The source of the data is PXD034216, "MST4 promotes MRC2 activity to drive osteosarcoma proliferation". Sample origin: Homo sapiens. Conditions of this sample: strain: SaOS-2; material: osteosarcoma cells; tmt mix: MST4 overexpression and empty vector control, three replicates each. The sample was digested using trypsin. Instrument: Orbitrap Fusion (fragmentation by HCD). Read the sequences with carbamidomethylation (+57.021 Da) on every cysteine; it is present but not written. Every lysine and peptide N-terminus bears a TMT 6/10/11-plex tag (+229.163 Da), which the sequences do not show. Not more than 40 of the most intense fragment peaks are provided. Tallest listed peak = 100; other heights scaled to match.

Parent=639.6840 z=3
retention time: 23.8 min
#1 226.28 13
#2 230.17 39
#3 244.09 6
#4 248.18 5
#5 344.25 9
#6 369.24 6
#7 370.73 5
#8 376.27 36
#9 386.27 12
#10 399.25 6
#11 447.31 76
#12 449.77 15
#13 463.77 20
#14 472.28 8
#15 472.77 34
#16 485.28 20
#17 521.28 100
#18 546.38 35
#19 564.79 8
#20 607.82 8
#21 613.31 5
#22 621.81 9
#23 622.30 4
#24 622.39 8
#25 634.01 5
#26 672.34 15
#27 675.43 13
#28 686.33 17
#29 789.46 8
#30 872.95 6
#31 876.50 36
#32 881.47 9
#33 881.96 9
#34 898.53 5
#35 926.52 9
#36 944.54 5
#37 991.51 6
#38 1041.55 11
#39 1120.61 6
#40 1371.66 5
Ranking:
#1 RPGVTGEN(+0.98)SNEVAK - 99%
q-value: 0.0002
Ions assigned: 376.27 (y1), 447.31 (y2), 546.38 (y3), 675.43 (y4), 789.46 (y5), 876.50 (y6), 991.51 (y7), 386.27 (b1), 370.73 (b5++), 399.25 (b6++), 926.52 (b7), 463.77 (b7++), 1041.55 (b8), 521.28 (b8++), 564.79 (b9++), 621.81 (b10++), 1371.66 (b11), 686.33 (b11++), 622.39 (b4-NH3), 898.53 (a7), 634.01 (precursor-NH3+++), 244.09 (internal-NE), 230.17 (cleaved tag)